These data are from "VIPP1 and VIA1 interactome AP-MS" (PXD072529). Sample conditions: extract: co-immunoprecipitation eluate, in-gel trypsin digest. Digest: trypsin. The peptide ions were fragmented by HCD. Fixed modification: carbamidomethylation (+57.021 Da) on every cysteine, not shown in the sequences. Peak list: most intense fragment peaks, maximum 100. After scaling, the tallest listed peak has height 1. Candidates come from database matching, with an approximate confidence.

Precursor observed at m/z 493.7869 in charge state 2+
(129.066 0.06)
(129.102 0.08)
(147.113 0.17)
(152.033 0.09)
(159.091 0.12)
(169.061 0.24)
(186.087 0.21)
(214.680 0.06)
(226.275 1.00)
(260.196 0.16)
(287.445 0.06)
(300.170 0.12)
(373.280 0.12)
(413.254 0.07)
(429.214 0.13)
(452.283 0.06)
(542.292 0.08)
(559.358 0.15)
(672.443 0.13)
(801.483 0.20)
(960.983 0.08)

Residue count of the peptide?
Its length is 8 residues.

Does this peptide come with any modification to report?
No.

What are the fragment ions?
m/z 147.11: y1+
m/z 260.20: y2+
m/z 373.28: y3+
m/z 559.36: y4+
m/z 672.44: y5+
m/z 801.48: y6+
m/z 186.09: b2+
m/z 129.10: y1-H2O+
m/z 169.06: b2-NH3+
m/z 300.17: LW internal
m/z 413.25: LWI internal
m/z 429.21: ELW internal
m/z 542.29: ELWI internal
m/z 159.09: Imm-W

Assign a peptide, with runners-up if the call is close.
GQELWILK
Reliability: 0.99